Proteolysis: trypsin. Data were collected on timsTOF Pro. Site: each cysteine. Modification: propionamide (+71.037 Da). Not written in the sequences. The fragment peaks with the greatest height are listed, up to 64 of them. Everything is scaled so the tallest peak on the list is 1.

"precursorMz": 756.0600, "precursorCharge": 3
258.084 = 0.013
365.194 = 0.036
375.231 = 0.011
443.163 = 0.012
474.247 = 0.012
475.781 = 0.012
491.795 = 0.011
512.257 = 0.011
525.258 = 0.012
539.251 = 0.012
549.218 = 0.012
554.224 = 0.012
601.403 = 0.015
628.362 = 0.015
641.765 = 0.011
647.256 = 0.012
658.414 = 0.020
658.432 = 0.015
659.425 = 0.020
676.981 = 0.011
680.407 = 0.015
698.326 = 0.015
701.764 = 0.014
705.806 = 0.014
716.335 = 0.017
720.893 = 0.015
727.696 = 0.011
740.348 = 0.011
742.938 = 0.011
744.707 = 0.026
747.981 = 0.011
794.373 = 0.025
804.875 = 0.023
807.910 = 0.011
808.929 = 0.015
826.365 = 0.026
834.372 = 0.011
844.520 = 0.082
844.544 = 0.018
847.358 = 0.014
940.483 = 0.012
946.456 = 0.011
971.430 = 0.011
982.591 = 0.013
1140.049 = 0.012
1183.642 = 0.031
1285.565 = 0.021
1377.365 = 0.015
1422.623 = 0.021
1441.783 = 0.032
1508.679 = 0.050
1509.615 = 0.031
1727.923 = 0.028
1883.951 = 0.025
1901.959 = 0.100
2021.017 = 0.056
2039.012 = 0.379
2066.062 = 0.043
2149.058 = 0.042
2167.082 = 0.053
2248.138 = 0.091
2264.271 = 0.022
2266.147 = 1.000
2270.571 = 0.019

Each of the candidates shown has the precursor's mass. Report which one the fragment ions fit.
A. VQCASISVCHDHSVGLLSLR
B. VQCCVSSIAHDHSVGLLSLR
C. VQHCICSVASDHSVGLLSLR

Answer C: VQHCICSVASDHSVGLLSLR.

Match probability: 99%
Annotation: 365.194 [b3]; 375.231 [y3]; 549.218 [internal-CICS]; 601.403 [y5]; 658.432 [y6]; 720.893 [y14^2]; 804.875 [b14^2]; 807.910 [y15^2]; 826.365 [b6]; 844.520 [y8]; 946.456 [b17^2]; 1183.642 [y11]; 1285.565 [b11]; 1422.623 [b12]; 1727.923 [y16]; 1883.951 [y17-18]; 1901.959 [y17]; 2021.017 [y18-18]; 2039.012 [y18]; 2149.058 [y19-18]; 2167.082 [y19]; 2266.147 [p]